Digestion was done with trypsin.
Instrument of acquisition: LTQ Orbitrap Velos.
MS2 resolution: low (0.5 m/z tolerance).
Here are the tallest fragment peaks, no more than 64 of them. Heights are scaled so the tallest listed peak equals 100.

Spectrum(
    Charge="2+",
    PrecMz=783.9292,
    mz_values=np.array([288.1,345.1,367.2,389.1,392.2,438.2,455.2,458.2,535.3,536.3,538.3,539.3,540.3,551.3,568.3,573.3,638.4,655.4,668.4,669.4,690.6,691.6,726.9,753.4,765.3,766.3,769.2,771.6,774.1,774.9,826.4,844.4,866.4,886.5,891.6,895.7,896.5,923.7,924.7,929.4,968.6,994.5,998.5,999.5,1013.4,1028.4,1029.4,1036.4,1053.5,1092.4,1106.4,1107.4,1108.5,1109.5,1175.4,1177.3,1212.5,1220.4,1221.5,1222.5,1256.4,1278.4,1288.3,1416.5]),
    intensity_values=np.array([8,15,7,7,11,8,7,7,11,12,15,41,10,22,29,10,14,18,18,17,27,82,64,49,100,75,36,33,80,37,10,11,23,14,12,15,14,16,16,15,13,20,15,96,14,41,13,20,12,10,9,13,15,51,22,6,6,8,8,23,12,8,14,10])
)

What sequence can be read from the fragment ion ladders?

The precursor at m/z 783.9292 with charge 2+ has a neutral mass of 1565.844 Da.

The y-ion series, read from the C-terminus, with a start of 19.018 (water plus a proton):
y(n) 392.2: +373.2 = an unread stretch
y(n) 539.3: +147.1 = F
y(n) 638.4: +99.1 = V
y(n) 753.4: +115.0 = D
y(n) 866.4: +113.0 = L/I
y(n) 994.5: +128.1 = K/Q
y(n) 1109.5: +115.0 = D
y(n) 1222.5: +113.0 = L/I
Subtract the last y ion from the whole peptide (MH+): 344.4 = an unread stretch

b ladder, starting at 1.007 for a proton, read from the N-terminus:
b(n) 345.1: +344.1 = an unread stretch
b(n) 458.2: +113.1 = L/I
b(n) 929.4: +471.2 = an unread stretch
b(n) 1028.4: +99.0 = V
b(n) 1175.4: +147.0 = F
b(n) 1416.5: +241.1 = tentatively K/Q + L/I, order unknown
Delta mass, final b ion to full peptide (MH+ minus water): 132.3 = an unread stretch

Putting the steps together: <gap 344.1>LD(K/Q)LDVF<gap 241.1><gap 132.3>. This is not a full sequence. Read L as L or I.

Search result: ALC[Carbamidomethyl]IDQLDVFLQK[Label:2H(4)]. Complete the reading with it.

344.1 = ALC[Carbamidomethyl] (calculated 344.152)
241.1 = LQ (calculated 241.143)
132.3 = K[Label:2H(4)] (calculated 132.120)
Total: 1565.843 Da calculated, 1565.844 Da from the precursor.

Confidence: high, 99%
Peaks accounted for:
345.1 b3
392.2 y3
458.2 b4
539.3 y4
540.3 y4+i
638.4 y5
691.6 y11^2
753.4 y6
866.4 y7
929.4 b8
994.5 y8
1028.4 b9
1029.4 b9+i
1092.4 y9-NH3
1109.5 y9
1175.4 b10
1222.5 y10
1416.5 b12